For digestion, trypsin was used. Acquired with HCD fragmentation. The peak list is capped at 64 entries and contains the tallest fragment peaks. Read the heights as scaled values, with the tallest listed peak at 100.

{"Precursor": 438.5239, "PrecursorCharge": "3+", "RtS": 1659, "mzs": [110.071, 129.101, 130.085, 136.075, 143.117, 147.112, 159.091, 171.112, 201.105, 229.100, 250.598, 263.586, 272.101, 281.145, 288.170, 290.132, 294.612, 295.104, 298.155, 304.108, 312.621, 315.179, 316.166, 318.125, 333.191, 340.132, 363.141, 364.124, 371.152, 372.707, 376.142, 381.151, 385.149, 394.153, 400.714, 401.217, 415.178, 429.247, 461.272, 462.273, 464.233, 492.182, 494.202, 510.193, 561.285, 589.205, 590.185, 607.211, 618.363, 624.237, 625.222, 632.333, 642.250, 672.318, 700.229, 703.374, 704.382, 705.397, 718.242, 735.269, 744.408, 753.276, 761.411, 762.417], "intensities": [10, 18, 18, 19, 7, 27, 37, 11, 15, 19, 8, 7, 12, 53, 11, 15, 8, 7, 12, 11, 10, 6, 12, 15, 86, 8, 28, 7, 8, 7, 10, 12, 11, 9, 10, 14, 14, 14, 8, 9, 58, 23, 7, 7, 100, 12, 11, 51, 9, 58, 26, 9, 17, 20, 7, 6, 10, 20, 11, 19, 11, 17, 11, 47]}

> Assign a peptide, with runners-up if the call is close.
ENHEDQPMWK, probability 99%

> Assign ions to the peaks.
{"147.112": "y1+", "333.191": "y2+", "464.233": "y3+", "561.285": "y4+", "281.145": "y4++", "381.151": "b3+", "510.193": "b4+", "625.222": "b5+", "753.276": "b6+", "129.101": "y1-H2O+", "130.085": "y1-NH3+", "315.179": "y2-H2O+", "316.166": "y2-NH3+", "672.318": "y5-NH3+", "363.141": "b3-H2O+", "364.124": "b3-NH3+", "492.182": "b4-H2O+", "607.211": "b5-H2O+", "304.108": "b5-H2O++", "735.269": "b6-H2O+", "201.105": "internal-PM-CO", "229.100": "internal-PM", "290.132": "internal-MW-CO", "318.125": "internal-MW", "415.178": "internal-PMW", "110.071": "imm(H)", "159.091": "imm(W)"}

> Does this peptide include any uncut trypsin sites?
Zero missed sites.

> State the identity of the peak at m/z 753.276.
That's b6+ at m/z 753.276, in other words the first 6 residues (ENHEDQ), charge 1+.